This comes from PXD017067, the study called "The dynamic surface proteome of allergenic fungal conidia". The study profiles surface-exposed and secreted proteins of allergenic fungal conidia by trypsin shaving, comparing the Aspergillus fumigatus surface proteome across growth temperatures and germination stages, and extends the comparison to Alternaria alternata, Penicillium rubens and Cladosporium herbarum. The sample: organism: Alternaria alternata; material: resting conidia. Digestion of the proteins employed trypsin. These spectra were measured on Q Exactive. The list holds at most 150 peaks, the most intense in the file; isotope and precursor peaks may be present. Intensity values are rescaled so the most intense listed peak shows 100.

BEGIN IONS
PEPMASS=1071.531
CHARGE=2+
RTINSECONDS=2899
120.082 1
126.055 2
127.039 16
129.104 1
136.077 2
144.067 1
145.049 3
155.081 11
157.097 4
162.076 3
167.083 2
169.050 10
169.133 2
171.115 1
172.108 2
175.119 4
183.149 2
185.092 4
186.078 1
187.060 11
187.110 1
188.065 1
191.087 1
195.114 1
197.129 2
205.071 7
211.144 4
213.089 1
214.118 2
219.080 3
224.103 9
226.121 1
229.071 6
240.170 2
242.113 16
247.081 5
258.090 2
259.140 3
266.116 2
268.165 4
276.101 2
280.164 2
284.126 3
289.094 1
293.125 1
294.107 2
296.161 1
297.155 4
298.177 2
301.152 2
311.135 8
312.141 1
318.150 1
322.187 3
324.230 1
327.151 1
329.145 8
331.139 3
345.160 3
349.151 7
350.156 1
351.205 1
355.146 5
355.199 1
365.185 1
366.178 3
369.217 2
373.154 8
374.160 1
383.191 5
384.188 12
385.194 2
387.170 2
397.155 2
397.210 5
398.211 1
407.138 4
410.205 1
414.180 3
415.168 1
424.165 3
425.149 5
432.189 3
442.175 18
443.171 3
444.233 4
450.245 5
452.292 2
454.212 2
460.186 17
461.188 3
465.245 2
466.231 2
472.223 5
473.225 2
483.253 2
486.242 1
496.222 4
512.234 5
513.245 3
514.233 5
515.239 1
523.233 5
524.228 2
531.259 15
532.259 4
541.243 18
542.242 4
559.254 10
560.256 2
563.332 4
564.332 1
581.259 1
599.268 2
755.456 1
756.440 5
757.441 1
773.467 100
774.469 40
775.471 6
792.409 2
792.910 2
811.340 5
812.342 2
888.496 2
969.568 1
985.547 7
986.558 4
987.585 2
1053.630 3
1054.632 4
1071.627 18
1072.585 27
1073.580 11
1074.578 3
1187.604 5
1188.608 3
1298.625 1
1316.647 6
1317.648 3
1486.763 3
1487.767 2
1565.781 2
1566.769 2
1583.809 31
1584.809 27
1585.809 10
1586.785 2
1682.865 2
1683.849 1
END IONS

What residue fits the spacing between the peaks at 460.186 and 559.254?
gap=99.068; residue=valine (V); residue mass=99.068

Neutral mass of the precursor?
2141.047 Da, obtained as 2 × (m/z − 1.00728).

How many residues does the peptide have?
It has 20 residues.

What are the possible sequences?
SPGSMVPGIEDSPDPLLQFR
Match probability: 0.99

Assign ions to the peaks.
175.12 (y1); 322.19 (y2); 450.25 (y3); 563.33 (y4); 773.47 (y6); 888.50 (y7); 985.55 (y8); 1187.60 (y10); 1316.65 (y11); 1486.76 (y13); 1583.81 (y14); 792.41 (y14(2+)); 1682.87 (y15); 185.09 (b2); 242.11 (b3); 329.15 (b4); 460.19 (b5); 559.25 (b6); 756.44 (y6-17); 1566.77 (y14-17); 167.08 (b2-18); 224.10 (b3-18); 311.14 (b4-18); 442.18 (b5-18); 541.24 (b6-18); 157.10 (a2); 214.12 (a3); 301.15 (a4); 432.19 (a5); 531.26 (a6); 155.08 (int(PG)); 169.13 (int(VP-28)); 171.12 (int(GI)); 183.15 (int(PL-28)); 191.09 (int(SM-28)); 197.13 (int(VP)); 211.14 (int(PL)); 213.09 (int(PD)); 219.08 (int(SM)); 258.09 (int(GSM-18)); 268.17 (int(PGI)); 276.10 (int(GSM)); 318.15 (int(SMV)); 324.23 (int(PLL)); 373.15 (int(PGSM)); 397.21 (int(PGIE)); 472.22 (int(PGSMV)); 512.23 (int(PGIED)); 599.27 (int(PGIEDS)); 120.08 (immonium F); 312.14 (b4-18+i); 374.16 (int(PGSM)+i); 398.21 (int(PGIE)+i); 461.19 (b5+i); 473.23 (int(PGSMV)+i); 532.26 (a6+i); 542.24 (b6-18+i); 560.26 (b6+i); 564.33 (y4+i); 757.44 (y6-17+i); 774.47 (y6+i); 775.47 (y6+2i); 792.91 (y14(2+)+i); 986.56 (y8+i); 1188.61 (y10+i); 1317.65 (y11+i); 1487.77 (y13+i); 1584.81 (y14+i); 1585.81 (y14+2i)

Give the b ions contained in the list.
b2, b3, b4, b5 and b6.

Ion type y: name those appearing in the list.
y1, y2, y3, y4, y6, y7, y8, y10, y11, y13, y14 and y15.

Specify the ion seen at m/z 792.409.
m/z 792.409 is due to y14(2+), that is, the last 14 residues (PGIEDSPDPLLQFR), charge 2+.

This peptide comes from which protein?
Heme-dependent catalase (CC77DRAFT_1023836, A0A177D9N8, Alternaria alternata), residues 391 to 410; it is shared, with other genes numbering 3.